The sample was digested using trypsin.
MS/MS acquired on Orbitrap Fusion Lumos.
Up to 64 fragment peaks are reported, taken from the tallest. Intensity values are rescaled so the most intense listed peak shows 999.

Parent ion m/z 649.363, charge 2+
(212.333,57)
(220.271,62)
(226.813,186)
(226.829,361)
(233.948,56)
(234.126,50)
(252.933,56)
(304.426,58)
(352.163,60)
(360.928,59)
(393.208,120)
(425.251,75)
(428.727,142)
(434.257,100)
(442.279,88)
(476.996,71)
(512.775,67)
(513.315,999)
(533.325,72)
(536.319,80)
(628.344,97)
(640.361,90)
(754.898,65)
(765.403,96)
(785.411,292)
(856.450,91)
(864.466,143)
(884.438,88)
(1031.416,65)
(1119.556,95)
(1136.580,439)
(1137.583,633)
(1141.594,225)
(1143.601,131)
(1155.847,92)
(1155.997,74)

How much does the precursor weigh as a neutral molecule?
Mass (neutral) 1296.711 Da, computed as (m/z − 1.00728) × 2.

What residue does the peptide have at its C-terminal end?
The residue is arginine (R).

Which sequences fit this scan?
[TMTpro]-EVHDAPAVR (prob. 0.99)

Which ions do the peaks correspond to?
352.163,int VHD
393.208,b4++
425.251,y4-NH3+
428.727,b5++
434.257,b1+
442.279,y4+
512.775,b7++
513.315,y5+
533.325,b2+
628.344,y6+
640.361,precursor-H2O++
765.403,y7+
785.411,b4+
856.450,b5+
864.466,y8+

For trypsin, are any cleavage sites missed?
No.

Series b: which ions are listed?
b1, b2, b4, b5 and b7.

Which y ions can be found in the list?
y4, y5, y6, y7 and y8.